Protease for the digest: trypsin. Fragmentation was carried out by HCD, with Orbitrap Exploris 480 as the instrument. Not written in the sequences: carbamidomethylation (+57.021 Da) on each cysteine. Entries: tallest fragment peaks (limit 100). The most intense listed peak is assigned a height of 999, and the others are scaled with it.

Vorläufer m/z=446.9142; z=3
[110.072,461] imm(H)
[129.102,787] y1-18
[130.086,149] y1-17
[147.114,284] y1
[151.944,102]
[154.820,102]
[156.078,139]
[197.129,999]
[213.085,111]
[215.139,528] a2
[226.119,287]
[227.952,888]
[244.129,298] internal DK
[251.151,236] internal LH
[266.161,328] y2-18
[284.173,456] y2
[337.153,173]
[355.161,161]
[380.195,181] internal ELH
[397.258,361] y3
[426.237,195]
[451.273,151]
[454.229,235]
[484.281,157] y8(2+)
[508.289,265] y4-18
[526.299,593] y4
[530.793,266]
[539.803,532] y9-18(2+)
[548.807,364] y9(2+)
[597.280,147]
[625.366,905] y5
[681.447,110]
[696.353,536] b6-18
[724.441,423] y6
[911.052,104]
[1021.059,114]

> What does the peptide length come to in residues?
11 residues.

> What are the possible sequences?
ELEDKVVELHK (99%)

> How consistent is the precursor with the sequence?
Computed m/z 446.9136, giving +1.3 ppm error.

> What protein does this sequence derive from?
Band 4.1-like protein 3 isoform X1 (Epb41l3, A0AAX6TES1, Heterocephalus glaber), residues 290 to 300 (shared; other genes: 1).

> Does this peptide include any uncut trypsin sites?
Missed after K5; count 1.

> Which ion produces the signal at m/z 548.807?
It is y9(2+) at m/z 548.807: the last 9 residues (EDKVVELHK), charge 2+.